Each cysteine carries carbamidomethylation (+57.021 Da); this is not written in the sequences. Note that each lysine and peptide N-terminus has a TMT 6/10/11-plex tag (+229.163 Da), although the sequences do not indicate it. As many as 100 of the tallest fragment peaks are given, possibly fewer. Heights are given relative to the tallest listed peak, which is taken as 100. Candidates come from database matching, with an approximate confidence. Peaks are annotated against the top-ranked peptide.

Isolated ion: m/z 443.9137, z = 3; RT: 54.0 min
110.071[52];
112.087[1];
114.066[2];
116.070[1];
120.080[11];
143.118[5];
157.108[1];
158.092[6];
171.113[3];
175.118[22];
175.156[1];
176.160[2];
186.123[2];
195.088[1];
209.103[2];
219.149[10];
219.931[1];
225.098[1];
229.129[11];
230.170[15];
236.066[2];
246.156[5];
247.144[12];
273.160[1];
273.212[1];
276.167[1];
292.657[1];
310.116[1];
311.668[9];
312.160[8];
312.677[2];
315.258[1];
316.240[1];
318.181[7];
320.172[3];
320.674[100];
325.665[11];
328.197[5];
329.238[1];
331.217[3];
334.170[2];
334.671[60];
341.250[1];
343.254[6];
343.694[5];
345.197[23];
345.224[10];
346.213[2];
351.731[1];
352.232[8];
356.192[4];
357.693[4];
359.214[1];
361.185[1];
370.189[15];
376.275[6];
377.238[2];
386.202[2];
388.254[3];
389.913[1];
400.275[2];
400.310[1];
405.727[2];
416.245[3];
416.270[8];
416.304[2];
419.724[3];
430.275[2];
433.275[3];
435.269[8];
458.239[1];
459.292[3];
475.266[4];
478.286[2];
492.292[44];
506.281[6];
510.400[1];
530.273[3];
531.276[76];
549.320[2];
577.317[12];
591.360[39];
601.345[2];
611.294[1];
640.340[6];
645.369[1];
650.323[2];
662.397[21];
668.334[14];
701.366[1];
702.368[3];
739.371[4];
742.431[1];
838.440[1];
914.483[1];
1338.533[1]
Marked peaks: y_1 +R (175.118) | y_2 +A (246.156) | y_3 +V (345.224) | y_4 +F (492.292) | y_5 +V (591.360) | y_6 +A (662.397) | y_8 +DH (914.483) | b_1 +W (416.245) | b_2 +D (531.276) | b_3 +H (668.334) | b_3²⁺ (334.671) | b_4 +A (739.371) | b_4²⁺ (370.189) | b_5 +V (838.440) | b_5²⁺ (419.724) | y_1-H2O (157.108) | y_1-NH3 (158.092) | y_2-NH3 (229.129) | y_3-NH3 (328.197) | y_4-NH3 (475.266) | y_6-NH3 (645.369) | b_3-H2O (650.323) | b_3-H2O²⁺ (325.665) | b_4-H2O²⁺ (361.185) | a_1 (388.254) | a_3 (640.340) | int AV-CO (143.118) | int AV (171.113) | int HA (209.103) | int VF-CO (219.149) | int VF (247.144) | int AVF (318.181) | int VFV (346.213) | H immonium (110.071) | R-NH3 immonium (112.087) | F immonium (120.080) | cleaved tag (230.170)
Top candidate: WDHAVFVAR
Certainty: confident
Also possible: none close
Modifications: only the fixed ones
Molecular formula: C60[13C]4H93N16[15N]O14
Calculated monoisotopic mass: 1328.7192 Da
Measured neutral mass: 1328.719 Da

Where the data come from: The sample was taken from Felis catus. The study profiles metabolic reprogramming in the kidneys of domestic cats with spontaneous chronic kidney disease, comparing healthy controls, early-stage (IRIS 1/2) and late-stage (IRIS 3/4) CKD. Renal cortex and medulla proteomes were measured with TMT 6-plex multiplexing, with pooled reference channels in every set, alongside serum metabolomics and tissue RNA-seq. Sample details: material: kidney medulla. Proteolysis: trypsin. Mass spectrometer used: Orbitrap Fusion Lumos.